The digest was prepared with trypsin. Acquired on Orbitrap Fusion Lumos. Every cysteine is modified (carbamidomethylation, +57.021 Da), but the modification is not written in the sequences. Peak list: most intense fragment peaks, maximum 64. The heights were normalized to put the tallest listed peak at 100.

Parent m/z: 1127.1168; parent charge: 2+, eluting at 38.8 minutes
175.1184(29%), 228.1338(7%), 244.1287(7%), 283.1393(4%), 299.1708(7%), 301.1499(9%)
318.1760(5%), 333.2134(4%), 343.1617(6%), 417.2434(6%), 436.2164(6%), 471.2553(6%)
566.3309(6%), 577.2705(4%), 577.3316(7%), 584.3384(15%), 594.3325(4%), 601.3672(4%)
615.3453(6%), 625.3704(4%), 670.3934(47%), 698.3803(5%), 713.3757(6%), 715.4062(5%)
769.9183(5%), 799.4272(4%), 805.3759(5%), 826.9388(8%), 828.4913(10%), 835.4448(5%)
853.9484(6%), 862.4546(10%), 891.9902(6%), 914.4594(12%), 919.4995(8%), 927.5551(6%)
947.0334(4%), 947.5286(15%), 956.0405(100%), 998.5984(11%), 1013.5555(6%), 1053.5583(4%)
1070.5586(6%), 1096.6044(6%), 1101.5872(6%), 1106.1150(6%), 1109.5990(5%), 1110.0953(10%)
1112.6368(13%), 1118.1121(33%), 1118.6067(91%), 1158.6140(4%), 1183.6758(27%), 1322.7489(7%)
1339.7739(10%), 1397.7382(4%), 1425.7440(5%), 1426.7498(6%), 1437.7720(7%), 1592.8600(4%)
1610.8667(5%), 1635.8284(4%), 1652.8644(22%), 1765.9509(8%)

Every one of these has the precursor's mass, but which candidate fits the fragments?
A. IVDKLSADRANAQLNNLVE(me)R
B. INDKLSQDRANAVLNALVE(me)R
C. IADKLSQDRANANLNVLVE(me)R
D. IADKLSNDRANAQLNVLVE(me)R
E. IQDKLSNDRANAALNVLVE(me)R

Option: B; peptide: INDKLSQDRANAVLNALVE(me)R. b and y ions matched: 6 for A, 29 for B, 6 for C, 7 for D and 14 for E.

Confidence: 0.90
What each peak is:
  956.04 y17²⁺
  1118.61 prec-NH3²⁺
  670.39 y12²⁺
  1118.11 prec-H2O²⁺
  175.12 y1
  1183.68 y11
  1652.86 b15
  947.53 y17-NH3²⁺
  584.34 b5
  1112.64 y10
  914.46 b8
  998.60 y9
  862.45 b16²⁺
  828.49 y7
  1339.77 y12
  301.15 y2-NH3
  826.94 b15²⁺
  1765.95 y16-NH3
  1322.75 y12-NH3
  1437.77 y13-NH3
  228.13 b2
  244.13 int. DK
  299.17 int. LNA
  1070.56 b9
  927.56 y8
  566.33 b5-H2O
  853.95 b16-NH3²⁺
  891.99 y16²⁺
  1013.56 y18²⁺
  713.38 b13²⁺
  343.16 b3
  417.24 y3
  471.26 b4
  1426.75 b13 13C
  318.18 y2
  715.41 y6
  1425.74 b13
  769.92 b14²⁺
  698.38 y6-NH3
  835.44 y15²⁺
  1635.83 b15-NH3
  947.03 y17-H2O²⁺
  601.37 y5
  1397.74 a13
  799.43 b7